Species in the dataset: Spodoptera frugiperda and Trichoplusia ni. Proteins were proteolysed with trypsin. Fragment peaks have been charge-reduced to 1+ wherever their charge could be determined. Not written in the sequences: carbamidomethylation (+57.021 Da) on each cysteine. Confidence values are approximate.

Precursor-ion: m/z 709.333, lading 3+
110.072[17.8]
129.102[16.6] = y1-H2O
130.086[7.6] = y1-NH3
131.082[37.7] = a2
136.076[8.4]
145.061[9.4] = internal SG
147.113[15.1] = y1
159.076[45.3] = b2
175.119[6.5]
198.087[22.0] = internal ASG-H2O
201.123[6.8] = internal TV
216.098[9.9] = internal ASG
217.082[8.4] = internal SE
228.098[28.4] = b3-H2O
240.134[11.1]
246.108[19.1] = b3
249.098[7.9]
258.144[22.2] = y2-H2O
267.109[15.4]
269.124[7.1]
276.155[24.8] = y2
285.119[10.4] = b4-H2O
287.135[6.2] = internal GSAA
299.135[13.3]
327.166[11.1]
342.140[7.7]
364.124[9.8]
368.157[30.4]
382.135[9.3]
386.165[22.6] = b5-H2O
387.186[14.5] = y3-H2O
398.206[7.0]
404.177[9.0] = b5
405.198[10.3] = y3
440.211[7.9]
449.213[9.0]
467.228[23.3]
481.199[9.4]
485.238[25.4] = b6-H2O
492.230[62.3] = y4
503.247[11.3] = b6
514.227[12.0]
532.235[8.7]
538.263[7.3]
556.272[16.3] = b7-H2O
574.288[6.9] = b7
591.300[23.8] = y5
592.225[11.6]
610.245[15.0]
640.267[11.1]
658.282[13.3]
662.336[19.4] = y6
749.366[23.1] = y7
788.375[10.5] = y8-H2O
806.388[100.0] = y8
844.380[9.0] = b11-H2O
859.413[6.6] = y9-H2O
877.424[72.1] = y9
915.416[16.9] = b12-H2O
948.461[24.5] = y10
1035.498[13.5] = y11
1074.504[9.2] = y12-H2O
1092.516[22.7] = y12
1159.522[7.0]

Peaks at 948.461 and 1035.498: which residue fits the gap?
The gap comes to 87.037. The residue that fits is serine (S), residue mass 87.032.

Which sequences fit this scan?
SASGTVAGSGSATGSAAGSAVSEEK 99%

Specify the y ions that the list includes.
y1, y2, y3, y4, y5, y6, y7, y8, y9, y10, y11 and y12.